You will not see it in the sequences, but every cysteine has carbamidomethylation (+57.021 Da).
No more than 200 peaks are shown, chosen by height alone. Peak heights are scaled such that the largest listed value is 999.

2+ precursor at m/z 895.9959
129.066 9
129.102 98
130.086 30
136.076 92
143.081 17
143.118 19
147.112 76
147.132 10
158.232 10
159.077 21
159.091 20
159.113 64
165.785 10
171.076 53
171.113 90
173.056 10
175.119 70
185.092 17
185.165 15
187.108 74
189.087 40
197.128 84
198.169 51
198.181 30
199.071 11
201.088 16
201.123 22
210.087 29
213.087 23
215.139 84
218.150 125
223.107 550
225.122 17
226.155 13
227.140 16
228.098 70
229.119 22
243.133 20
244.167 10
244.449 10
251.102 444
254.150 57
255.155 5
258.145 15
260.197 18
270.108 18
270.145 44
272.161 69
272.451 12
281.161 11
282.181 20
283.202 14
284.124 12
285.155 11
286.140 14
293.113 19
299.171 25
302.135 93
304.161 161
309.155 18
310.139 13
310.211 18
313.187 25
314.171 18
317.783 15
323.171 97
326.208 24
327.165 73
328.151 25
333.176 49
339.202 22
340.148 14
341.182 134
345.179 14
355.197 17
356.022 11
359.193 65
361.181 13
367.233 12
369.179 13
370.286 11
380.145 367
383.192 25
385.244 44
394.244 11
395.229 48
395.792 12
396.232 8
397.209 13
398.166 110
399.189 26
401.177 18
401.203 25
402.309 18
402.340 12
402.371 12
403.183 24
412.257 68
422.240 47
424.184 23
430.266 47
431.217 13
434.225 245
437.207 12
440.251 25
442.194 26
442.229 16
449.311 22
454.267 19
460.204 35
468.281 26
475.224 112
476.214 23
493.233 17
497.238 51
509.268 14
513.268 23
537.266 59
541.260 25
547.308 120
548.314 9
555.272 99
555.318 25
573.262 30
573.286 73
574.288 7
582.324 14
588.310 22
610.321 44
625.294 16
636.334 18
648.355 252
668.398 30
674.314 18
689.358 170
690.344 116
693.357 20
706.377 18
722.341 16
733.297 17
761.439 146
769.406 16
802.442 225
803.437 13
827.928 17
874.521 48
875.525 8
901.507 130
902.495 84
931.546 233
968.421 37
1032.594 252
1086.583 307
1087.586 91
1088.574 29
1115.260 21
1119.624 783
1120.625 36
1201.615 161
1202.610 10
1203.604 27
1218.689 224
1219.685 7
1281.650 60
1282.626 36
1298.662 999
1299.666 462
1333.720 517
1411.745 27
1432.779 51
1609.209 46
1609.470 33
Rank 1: LGTSVDVSTGLLTITDAK 90%
Chemical formula: C77H135N19O29; Monoisotopic mass: 1789.9673 Da; Matched intensity: 36%; Bond coverage: 16 of 17; Protein match: Hemicentin-1 (A0A5K4FDL1); Residues: 2550-2567; Order not fixed by the main ion series: L1-G2
Peak assignments:
m/z 129.102: y1-18
m/z 130.086: y1-17
m/z 143.118: a2
m/z 147.112: y1
m/z 171.113: b2
m/z 201.123: y2-17
m/z 218.150: y2
m/z 244.167: a3
m/z 254.150: b3-18
m/z 255.155: b3-18 isotope
m/z 272.161: b3
m/z 284.124: int. SVD-18
m/z 302.135: int. SVD
m/z 314.171: int. VDV
m/z 333.176: y3
m/z 341.182: b4-18
m/z 345.179: int. GTSV
m/z 359.193: b4
m/z 385.244: int. TGLL
m/z 401.203: int. SVDV
m/z 403.183: int. TSVD
m/z 434.225: y4
m/z 440.251: b5-18
m/z 547.308: y5
m/z 548.314: y5 isotope
m/z 555.272: b6-18
m/z 573.286: b6
m/z 574.288: b6 isotope
m/z 648.355: y6
m/z 761.439: y7
m/z 874.521: y8
m/z 875.525: y8 isotope
m/z 931.546: y9
m/z 1032.594: y10
m/z 1119.624: y11
m/z 1120.625: y11 isotope
m/z 1218.689: y12
m/z 1219.685: y12 isotope
m/z 1333.720: y13
m/z 1432.779: y14

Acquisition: Origin (species): Schistosoma mansoni. Experimental condition: material: esophageal fragment; time: adult, 45 days after mouse infection. The digest was prepared with trypsin.